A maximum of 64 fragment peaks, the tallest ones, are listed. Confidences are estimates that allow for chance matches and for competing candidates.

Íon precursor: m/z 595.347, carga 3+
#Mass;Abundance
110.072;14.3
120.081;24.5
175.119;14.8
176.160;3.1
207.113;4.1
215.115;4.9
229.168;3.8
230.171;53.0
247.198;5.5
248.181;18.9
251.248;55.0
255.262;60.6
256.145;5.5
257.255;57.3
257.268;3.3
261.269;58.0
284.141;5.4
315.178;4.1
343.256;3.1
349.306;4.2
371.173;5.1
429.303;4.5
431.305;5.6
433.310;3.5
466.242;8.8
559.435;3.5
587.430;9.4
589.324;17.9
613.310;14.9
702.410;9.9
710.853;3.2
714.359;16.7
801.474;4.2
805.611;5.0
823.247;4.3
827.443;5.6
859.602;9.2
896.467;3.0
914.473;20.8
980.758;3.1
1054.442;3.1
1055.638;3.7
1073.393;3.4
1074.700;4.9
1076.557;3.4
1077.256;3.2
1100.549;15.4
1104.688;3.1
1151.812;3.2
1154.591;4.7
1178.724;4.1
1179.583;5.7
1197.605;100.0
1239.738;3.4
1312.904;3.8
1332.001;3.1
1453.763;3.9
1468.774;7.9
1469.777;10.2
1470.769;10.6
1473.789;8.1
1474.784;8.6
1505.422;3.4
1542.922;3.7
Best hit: [TMT6plex]-K[TMT6plex]PWSLTFSFGR - 99%
Calculated monoisotopic mass: 1783.0187 Da
Matched intensity: 38%
Observed mass: 1783.019 Da
Ions assigned:
120.081,F immonium
175.119,y1
215.115,y2-NH3
230.171,tag ion
371.173,int(PWS)
466.242,y4
559.435,a1
587.430,b1
613.310,y5
714.359,y6
827.443,y7
896.467,y8-H2O
914.473,y8
1100.549,y9
1197.605,y10

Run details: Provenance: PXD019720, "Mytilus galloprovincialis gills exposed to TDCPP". Derived from Mytilus galloprovincialis. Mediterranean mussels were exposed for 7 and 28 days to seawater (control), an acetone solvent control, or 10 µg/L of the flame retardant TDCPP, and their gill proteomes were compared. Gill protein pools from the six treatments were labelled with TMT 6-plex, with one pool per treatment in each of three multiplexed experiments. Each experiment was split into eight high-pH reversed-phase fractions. Sample conditions: run type: fraction series; material: gills; mixed conditions: control, solvent control (acetone) and TDCPP 10 µg/L at 7 and 28 days; extract: high pH reversed-phase peptide fraction; fraction: fraction 8. Peptides were produced with trypsin as the protease. The peptides were measured on LTQ Orbitrap Elite.